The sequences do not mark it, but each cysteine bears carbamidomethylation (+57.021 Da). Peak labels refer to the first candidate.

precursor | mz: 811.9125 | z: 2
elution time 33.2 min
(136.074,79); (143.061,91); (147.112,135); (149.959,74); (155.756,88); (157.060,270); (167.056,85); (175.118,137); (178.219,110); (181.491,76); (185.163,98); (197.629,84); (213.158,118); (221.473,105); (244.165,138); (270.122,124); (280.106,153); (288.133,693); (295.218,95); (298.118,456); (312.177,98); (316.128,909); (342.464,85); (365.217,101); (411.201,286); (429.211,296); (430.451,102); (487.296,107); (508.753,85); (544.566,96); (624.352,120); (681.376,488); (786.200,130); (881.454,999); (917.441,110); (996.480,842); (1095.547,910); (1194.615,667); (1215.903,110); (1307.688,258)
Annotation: -
Sequence: no confident match

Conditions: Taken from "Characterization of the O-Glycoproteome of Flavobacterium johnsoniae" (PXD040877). The sample originates from Flavobacterium johnsoniae UW101. Conditions of this sample: strain: UW101; material: soluble fraction; extract: SDS-PAGE gel bands, trypsin digest. Enzyme used for proteolysis: trypsin. The instrument was Orbitrap Fusion Lumos.